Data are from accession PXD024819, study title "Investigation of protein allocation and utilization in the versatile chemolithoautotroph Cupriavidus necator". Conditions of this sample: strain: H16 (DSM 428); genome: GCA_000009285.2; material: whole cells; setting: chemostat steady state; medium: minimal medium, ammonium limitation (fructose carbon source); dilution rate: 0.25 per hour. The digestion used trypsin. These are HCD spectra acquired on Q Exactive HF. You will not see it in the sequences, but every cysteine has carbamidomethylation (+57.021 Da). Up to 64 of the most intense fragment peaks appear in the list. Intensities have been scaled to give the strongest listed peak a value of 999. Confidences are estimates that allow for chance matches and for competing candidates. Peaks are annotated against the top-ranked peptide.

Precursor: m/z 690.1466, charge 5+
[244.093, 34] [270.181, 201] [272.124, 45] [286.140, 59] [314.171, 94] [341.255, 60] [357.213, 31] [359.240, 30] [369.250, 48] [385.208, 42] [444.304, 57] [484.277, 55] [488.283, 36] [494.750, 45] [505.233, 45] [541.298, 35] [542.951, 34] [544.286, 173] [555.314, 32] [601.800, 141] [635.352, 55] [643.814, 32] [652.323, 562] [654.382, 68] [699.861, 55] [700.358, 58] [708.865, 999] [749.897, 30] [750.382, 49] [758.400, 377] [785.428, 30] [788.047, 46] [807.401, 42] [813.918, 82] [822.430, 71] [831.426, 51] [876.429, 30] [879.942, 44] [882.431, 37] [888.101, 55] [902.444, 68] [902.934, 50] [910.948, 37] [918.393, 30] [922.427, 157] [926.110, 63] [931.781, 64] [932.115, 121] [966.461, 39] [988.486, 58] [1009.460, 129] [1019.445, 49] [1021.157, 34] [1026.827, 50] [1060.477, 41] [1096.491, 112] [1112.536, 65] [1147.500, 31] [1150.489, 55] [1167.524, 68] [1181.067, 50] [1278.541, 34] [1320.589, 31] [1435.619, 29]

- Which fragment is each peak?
  y3 444.304 | y7^2+ 494.750 | y8^2+ 544.286 | y9^2+ 601.800 | y10^2+ 652.323 | y11^2+ 708.865 | y12^2+ 758.400 | y13^2+ 822.430 | y14^2+ 879.942 | y18^2+ 1112.536 | y19^2+ 1181.067 | y22^3+ 888.101 | y23^3+ 931.781 | y26^3+ 1026.827 | b3 270.181 | b4 369.250 | b5 484.277 | b6 541.298 | b7 654.382 | b8 785.428 | b18^2+ 966.461 | y10-NH3^2+ 643.814 | y11-H2O^2+ 699.861 | y11-NH3^2+ 700.358 | y13-NH3^2+ 813.918 | a4 341.255 | int DQ 244.093 | int VN[Deamidated]G 272.124 | int N[Deamidated]GL 286.140 | int VVN[Deamidated] 314.171 | int VN[Deamidated]GL 385.208 | y23^3+ isotope 932.115

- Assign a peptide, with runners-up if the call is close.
  LGVVN[Deamidated]GLMTTVHSYTNDQVLTDVYHEDLRR
Estimated probability: 98%

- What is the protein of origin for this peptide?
  Glyceraldehyde-3-phosphate dehydrogenase, plasmid (cbbGP, P50322), residues 171 to 200.